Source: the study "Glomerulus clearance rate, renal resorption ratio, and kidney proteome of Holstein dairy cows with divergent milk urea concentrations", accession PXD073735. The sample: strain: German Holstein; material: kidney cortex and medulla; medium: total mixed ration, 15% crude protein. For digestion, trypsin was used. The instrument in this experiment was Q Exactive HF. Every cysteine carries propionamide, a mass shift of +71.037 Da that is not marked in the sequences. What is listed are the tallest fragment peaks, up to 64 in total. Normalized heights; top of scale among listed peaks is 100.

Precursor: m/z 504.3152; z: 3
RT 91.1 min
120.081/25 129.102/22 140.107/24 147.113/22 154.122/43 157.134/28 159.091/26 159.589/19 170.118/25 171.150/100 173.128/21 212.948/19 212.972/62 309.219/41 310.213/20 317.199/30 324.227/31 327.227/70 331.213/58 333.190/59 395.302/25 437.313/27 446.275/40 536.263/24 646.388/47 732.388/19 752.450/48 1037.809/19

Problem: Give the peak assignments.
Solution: 333.190 y2, 752.450 b7, 646.388 y5, 446.275 y3, 324.227 int(PLL), 437.313 int(PLLL), 159.091 immonium W, 147.113 y1, 129.102 y1-18, 310.213 b3

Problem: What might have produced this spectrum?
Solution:
* VPLLLTDLSLLWK 99%

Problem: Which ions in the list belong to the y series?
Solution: y1, y2, y3 and y5.

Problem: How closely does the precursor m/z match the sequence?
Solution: Taking 504.3130 as the calculated m/z, the error equals +4.4 ppm.

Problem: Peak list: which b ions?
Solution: b3 and b7.